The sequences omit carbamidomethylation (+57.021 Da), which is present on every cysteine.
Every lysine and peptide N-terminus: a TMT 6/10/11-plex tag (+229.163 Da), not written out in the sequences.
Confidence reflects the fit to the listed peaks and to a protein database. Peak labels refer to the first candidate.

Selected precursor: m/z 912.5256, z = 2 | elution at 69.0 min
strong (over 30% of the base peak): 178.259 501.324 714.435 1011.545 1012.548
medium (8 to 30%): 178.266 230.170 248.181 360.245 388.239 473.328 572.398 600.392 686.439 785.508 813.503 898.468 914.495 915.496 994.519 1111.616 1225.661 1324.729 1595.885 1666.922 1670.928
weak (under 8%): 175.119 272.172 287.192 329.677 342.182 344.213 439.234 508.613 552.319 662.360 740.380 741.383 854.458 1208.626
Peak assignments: 175.119 -> y1, 272.172 -> y2, 914.495 -> y8, 1011.545 -> y9, 662.360 -> y12(2+), 287.192 -> b1, 388.239 -> b2, 501.324 -> b3, 600.392 -> b4, 714.435 -> b5, 813.503 -> b6, 994.519 -> y9-17, 360.245 -> a2, 473.328 -> a3, 572.398 -> a4, 686.439 -> a5, 785.508 -> a6, 342.182 -> internal-PPF, 439.234 -> internal-PPPF, 552.319 -> internal-PPPFL, 230.170 -> cleaved tag, 915.496 -> y8 13C
Rank 1: GTLVNVPPPFLGMPR
Assignment confidence: 0.99
Runners-up: -
Mods: only the fixed ones
Elemental formula: C82[13C]4H139N20[15N]O20S
Monoisotopic mass: 1823.0331 Da
Explained intensity: 53%
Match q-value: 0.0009
Precursor neutral mass: 1823.037 Da
Residues whose order the peaks leave open: P8-M13

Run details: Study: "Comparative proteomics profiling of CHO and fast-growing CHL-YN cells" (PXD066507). The sample under study is from Cricetulus griseus. RIPA lysis, DTT/iodoacetamide, SP3 cleanup, on-bead trypsin digestion, TMT10plex labelling, pooling, basic reversed-phase fractionation into 24 fractions; nanoLC C18 90 min gradient, Orbitrap Fusion Lumos, data-dependent top-15 HCD MS2. Protein cleavage by trypsin. Recorded with HCD fragmentation (instrument: Orbitrap Fusion Lumos).